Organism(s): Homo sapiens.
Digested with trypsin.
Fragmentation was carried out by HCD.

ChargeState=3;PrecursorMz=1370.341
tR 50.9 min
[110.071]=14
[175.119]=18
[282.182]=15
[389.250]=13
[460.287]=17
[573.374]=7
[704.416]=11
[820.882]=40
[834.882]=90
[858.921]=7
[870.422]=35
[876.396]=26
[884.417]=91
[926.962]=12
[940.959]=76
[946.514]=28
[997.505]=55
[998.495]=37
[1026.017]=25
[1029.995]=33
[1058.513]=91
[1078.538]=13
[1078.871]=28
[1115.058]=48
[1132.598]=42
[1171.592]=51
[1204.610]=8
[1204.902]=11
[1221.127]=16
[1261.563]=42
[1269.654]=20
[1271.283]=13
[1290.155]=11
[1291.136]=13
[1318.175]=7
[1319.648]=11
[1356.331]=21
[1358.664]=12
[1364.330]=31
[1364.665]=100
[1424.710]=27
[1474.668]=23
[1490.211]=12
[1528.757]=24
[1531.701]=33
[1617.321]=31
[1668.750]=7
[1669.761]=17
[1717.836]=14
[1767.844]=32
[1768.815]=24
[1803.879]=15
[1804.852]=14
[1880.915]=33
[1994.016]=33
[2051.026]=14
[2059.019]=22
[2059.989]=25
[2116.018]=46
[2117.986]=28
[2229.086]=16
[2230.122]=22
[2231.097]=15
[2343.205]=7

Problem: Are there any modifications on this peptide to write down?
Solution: None to report.

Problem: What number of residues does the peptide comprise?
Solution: Residues: 40.

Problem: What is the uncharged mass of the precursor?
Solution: Applying (m/z − 1.00728) × 3 yields 4108.001 Da.

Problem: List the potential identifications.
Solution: VTVAESSSDGRGDNVGHVIIGPSASGMGTTHWNQMLATLR [very strong]

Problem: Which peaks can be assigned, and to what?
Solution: 1364.665 p-17(3+) | 884.417 b18(2+) | 1058.513 y20(2+) | 834.882 b17(2+) | 940.959 b19(2+) | 997.505 b20(2+) | 1171.592 y22(2+) | 1115.058 y21(2+) | 2116.018 y20 | 1132.598 y9 | 1261.563 b13 | 1994.016 b20 | 1880.915 b19 | 1029.995 y19(2+) | 1531.701 b16 | 1767.844 b18 | 1617.321 y31(2+) | 1364.330 p-18(3+) | 946.514 y8 | 1424.710 y27(2+) | 876.396 b9 | 1026.017 b21(2+) | 1768.815 b35(2+) | 1528.757 y13 | 1474.668 b15 | 2059.019 y19 | 1269.654 y10 | 175.119 y1 | 460.287 y4 | 2229.086 y21 | 1221.127 y23(2+) | 282.182 b3-18 | 1803.879 y16 | 2051.026 b21 | 110.071 imm H | 389.250 y3 | 1291.136 b27(2+) | 704.416 y6 | 1319.648 b28(2+) | 573.374 y5 | 1318.175 y25(2+) | 858.921 y15(2+) | 1668.750 b17

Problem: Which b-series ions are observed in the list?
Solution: b9, b13, b15, b16, b17, b18, b19, b20, b21, b27, b28 and b35.

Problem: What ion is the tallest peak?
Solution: The peak at m/z 1364.665 is p-17(3+): the whole peptide after loss of ammonia.

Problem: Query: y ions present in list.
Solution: y1, y3, y4, y5, y6, y8, y9, y10, y13, y15, y16, y19, y20, y21, y22, y23, y25, y27 and y31.